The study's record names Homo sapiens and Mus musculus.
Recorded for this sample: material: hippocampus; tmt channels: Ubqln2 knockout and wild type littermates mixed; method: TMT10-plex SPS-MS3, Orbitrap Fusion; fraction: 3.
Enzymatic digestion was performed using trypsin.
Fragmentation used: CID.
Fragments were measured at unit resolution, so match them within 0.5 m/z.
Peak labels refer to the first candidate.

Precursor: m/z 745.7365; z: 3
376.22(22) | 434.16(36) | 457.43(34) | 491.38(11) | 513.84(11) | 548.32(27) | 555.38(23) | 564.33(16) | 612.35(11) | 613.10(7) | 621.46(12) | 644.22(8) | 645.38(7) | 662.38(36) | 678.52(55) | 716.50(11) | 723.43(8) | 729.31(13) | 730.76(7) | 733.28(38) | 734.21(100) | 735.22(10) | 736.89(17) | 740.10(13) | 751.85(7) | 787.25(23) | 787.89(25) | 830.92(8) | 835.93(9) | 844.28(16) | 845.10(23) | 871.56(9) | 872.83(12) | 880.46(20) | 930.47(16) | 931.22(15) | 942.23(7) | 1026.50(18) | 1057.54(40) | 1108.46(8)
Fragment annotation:
* 376.22 = y1+
* 491.38 = y2+
* 548.32 = y3+
* 662.38 = y4+
* 733.28 = y5+
* 880.46 = y6+
* 1108.46 = y8+
* 729.31 = b4+
* 457.43 = b6++
* 1026.50 = b7+
* 513.84 = b7++
* 564.33 = b8++
* 621.46 = b9++
* 678.52 = b10++
* 751.85 = b11++
* 787.89 = b12++
* 844.28 = b13++
* 872.83 = b14++
* 644.22 = y4-H2O+
* 612.35 = b9-H2O++
* 835.93 = b13-NH3++ or b13-H2O++
* 930.47 = b15++ or y15++
Putative peptide: (+229.16)-FQHSLAITNNFANGDK(+229.16)
Certainty: high, 99%
PTMs: a TMT 6/10/11-plex tag on the N-terminus and a TMT 6/10/11-plex tag on K16; Monoisotopic mass: 2234.1850 Da; Intensity explained: 54%; Cleavages seen: 11 of 15; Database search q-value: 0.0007; Precursor neutral mass: 2234.188 Da